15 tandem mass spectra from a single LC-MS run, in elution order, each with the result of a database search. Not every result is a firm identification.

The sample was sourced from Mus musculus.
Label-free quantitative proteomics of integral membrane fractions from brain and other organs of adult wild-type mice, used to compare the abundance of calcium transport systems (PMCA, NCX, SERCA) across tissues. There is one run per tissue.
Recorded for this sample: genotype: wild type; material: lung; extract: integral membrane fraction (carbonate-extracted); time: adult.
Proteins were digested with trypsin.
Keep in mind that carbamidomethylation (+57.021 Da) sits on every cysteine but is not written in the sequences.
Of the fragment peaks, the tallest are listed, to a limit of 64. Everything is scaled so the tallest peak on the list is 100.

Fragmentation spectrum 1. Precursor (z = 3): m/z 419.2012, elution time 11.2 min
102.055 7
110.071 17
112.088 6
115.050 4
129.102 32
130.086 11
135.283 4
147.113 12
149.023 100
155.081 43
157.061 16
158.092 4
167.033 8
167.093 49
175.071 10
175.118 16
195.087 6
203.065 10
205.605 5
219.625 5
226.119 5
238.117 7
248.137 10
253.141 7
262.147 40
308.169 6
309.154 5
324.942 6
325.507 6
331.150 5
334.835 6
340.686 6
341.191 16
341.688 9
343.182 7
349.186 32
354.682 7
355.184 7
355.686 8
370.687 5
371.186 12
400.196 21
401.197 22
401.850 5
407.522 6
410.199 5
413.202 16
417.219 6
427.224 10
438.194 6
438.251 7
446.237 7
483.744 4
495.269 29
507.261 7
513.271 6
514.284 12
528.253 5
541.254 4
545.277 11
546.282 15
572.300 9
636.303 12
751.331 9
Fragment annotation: nothing assigned
What it could be: unidentified

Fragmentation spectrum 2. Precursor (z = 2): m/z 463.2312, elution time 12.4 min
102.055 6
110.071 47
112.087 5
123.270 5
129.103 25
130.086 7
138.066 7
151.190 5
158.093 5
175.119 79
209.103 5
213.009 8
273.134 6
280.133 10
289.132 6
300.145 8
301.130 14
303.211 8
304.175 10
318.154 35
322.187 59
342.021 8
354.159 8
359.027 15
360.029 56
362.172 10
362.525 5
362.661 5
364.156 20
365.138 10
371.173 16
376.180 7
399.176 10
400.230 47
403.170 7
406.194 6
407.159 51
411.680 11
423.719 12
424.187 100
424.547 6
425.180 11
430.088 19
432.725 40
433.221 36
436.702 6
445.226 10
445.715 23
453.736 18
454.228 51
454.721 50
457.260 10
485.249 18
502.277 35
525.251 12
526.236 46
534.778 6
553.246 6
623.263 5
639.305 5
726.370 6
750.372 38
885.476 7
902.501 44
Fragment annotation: nothing assigned
What it could be: no confident match

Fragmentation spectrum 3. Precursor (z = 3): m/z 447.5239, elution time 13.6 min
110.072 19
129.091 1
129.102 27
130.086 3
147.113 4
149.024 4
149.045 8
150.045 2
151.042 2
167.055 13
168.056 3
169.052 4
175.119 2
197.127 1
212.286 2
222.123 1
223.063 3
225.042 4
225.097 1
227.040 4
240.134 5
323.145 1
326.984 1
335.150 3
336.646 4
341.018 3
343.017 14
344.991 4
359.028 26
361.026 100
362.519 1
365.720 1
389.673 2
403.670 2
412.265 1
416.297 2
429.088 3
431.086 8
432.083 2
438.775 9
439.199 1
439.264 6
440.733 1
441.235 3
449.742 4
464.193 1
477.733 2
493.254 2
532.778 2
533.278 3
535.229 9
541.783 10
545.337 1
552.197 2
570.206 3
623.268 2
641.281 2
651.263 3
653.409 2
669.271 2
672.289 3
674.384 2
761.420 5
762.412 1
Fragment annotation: 175.119 y1 +R, 335.150 y2 +C, 464.193 y3 +E, 535.229 y4 +A
What it could be:
1) EEWDFVAECR (confidence 0.50)
2) another sequence or form (confidence 0.50)
Likely interfering peptide: EKPSHSEEIRK (3+), giving 147.113 y1, 416.297 y3, 545.337 y4, 674.384 y5, 761.420 y6

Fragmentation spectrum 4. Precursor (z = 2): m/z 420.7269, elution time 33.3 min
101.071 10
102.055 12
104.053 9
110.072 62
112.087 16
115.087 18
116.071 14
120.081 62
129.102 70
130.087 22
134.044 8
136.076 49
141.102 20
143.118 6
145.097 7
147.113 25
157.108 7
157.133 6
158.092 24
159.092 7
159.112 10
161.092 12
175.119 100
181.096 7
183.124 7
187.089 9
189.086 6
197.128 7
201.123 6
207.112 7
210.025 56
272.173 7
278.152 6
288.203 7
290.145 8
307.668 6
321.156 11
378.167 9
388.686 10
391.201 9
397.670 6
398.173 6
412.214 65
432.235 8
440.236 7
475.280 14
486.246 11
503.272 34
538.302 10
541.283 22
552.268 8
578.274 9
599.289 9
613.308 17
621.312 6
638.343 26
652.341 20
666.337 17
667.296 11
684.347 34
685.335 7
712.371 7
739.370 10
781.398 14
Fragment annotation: 175.119 y1 +R, 613.308 y5, 684.347 y6 +A, 432.235 b4, 503.272 b5 +A, 666.337 b6 +Y, 157.108 y1-H2O, 158.092 y1-NH3, 321.156 y2-NH3, 486.246 b5-NH3, 475.280 a5, 638.343 a6, 412.214 precursor-NH3(2+), 112.087 immonium R-NH3, 120.081 immonium F, 136.076 immonium Y
What it could be:
1) RAGFAYR (confidence 0.90)

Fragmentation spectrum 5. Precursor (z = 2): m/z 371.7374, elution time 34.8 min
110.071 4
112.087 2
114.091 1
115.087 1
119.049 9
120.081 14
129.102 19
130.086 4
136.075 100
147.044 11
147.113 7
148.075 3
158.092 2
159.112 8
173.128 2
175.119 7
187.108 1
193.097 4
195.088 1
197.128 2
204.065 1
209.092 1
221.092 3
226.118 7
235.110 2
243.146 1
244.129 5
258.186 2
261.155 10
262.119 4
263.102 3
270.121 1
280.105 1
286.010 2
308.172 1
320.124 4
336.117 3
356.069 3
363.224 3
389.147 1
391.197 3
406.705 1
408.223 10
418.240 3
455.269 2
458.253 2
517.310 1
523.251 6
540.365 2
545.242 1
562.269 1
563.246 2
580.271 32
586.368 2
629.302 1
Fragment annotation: 175.119 y1 +R, 586.368 y6, 455.269 b5, 158.092 y1-NH3, 363.224 precursor-NH3(2+), 112.087 immonium R-NH3
What it could be:
1) RGLAGLR (confidence 0.45)
2) another sequence or form (confidence 0.55)

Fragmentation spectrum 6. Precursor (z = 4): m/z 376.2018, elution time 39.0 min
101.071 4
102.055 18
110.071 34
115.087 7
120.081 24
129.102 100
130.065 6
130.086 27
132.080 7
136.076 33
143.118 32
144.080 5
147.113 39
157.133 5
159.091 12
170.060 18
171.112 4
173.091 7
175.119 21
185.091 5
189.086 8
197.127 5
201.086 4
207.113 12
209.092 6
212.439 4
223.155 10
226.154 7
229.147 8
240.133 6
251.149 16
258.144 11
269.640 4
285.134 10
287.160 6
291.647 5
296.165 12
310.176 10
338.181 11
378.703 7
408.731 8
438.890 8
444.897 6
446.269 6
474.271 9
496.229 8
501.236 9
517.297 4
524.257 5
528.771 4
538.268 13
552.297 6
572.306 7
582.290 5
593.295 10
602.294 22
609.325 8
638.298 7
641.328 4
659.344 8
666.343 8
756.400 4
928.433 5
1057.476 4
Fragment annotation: 147.113 y1 +K, 408.731 y7(2+), 602.294 y10(2+) +EEE, 666.343 y11(2+) +K, 171.112 b2 +AV, 129.102 y1-H2O, 130.086 y1-NH3, 258.144 y2-H2O, 528.771 y9-H2O(2+), 593.295 y10-H2O(2+), 143.118 a2, 102.055 immonium E
What it could be:
1) AVKEEEARELAEK (confidence 0.90)

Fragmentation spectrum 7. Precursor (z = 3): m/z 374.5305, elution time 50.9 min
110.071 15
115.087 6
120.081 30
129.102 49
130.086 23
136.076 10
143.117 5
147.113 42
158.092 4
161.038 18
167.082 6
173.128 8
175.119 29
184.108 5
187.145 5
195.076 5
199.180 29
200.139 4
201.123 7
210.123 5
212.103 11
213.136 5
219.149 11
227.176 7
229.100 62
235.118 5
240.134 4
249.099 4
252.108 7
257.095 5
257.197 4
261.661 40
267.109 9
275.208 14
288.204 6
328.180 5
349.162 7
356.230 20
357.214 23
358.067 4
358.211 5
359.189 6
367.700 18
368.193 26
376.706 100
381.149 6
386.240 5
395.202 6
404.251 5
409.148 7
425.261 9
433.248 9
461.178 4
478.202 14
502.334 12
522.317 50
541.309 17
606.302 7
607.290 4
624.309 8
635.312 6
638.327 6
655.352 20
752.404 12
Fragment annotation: nothing assigned
What it could be: unknown

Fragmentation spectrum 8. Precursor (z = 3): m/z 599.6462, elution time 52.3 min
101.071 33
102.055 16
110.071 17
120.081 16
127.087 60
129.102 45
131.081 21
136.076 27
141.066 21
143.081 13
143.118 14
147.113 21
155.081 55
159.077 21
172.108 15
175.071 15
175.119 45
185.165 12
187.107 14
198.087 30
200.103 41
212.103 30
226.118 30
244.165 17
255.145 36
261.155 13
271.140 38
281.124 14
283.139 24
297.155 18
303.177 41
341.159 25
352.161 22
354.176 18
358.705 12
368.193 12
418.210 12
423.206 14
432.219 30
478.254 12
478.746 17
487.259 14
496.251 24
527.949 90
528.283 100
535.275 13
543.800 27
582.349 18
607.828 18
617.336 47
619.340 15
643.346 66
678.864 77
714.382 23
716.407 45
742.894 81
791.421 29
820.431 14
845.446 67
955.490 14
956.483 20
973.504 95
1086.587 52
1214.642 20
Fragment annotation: nothing assigned
What it could be: not identified

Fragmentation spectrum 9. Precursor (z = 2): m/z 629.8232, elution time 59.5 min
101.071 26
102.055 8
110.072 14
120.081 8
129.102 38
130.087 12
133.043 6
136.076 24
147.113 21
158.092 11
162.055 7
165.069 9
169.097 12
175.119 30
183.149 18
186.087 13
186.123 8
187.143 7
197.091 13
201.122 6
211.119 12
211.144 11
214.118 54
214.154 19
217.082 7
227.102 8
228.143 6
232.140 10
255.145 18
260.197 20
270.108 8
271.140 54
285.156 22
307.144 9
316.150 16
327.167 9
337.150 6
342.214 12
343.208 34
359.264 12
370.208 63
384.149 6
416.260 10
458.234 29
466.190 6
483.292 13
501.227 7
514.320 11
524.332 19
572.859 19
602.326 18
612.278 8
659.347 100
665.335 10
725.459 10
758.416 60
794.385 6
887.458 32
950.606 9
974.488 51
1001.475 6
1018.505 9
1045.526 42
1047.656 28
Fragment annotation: nothing assigned
What it could be: unassigned

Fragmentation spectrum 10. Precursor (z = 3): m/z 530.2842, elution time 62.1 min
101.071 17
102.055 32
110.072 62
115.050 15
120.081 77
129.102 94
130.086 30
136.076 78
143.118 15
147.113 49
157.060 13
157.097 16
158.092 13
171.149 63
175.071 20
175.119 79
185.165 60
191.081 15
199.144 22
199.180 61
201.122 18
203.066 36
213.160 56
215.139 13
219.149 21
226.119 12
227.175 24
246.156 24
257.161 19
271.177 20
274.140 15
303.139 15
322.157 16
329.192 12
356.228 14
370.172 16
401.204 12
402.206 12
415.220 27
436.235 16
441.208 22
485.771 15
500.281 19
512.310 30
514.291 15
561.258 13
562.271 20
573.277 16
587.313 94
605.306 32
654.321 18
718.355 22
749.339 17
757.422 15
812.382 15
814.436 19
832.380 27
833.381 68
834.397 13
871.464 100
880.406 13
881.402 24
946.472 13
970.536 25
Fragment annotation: nothing assigned
What it could be: unassigned

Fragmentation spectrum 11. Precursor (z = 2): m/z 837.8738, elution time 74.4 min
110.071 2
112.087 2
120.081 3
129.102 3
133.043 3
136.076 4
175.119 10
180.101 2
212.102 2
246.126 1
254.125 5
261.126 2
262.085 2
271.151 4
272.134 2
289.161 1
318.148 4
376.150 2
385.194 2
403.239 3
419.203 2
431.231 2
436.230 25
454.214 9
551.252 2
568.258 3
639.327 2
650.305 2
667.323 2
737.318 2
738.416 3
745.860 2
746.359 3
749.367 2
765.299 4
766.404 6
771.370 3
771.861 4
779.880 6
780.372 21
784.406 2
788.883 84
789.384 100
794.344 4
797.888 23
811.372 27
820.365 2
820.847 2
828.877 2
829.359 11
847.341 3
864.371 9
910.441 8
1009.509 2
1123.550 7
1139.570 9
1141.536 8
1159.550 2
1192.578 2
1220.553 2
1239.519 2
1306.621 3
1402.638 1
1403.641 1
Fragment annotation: nothing assigned
What it could be: not identified

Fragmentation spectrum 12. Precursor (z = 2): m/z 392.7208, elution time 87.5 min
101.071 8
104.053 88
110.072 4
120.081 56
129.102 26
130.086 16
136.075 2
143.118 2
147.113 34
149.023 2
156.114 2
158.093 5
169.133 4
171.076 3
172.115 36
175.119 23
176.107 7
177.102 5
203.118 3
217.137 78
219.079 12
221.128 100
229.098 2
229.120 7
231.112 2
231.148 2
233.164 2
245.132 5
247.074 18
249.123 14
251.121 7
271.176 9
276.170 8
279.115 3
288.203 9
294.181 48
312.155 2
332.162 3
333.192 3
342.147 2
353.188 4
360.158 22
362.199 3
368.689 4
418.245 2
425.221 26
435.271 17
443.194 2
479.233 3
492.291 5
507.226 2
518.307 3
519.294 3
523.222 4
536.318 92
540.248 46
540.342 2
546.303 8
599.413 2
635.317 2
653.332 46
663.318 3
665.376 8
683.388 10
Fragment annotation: nothing assigned
What it could be: no confident match

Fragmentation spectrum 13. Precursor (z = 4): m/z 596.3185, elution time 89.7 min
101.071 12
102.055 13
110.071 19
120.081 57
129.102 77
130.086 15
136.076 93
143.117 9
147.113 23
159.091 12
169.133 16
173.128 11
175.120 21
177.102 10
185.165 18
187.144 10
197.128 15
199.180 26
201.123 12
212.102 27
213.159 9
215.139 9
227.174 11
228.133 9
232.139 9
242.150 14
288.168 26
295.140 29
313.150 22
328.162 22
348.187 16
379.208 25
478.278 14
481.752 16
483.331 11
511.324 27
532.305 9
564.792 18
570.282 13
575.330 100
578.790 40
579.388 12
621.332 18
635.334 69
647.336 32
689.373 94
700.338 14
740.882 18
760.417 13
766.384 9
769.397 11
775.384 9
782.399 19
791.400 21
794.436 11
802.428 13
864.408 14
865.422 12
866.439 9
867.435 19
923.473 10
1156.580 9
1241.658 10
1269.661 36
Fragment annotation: nothing assigned
What it could be: no reliable match
Several fragments fit a peptide of similar m/z: YSDKELQYIDAISNK (3+), giving 147.113 y1, 348.187 y3, 532.305 y5, 647.336 y6, 760.417 y7, 864.408 b7

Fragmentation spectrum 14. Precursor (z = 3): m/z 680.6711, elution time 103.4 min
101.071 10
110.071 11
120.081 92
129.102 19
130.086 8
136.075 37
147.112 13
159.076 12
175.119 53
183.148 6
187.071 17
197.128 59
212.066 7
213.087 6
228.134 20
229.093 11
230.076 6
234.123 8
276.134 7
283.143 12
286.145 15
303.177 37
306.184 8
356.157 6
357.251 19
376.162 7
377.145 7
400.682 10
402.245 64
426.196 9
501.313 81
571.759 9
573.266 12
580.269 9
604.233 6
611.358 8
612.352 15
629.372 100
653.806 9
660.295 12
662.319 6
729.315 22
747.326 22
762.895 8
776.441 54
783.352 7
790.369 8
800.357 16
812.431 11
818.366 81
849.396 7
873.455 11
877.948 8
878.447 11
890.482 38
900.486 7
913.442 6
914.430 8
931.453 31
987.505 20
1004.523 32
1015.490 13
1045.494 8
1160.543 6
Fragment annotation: nothing assigned
What it could be: none found

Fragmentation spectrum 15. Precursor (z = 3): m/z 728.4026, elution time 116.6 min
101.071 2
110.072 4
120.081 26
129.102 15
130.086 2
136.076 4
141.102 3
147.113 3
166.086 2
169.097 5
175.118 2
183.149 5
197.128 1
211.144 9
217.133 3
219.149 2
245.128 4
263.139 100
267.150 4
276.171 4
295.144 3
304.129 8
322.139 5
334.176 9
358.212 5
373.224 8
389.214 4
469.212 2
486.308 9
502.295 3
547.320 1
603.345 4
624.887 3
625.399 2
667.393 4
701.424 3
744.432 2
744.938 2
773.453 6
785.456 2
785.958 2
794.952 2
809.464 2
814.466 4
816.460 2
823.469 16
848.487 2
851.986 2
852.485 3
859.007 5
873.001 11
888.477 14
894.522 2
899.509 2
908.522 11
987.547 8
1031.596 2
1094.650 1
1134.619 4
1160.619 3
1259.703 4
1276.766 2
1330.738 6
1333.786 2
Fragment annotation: nothing assigned
What it could be: unknown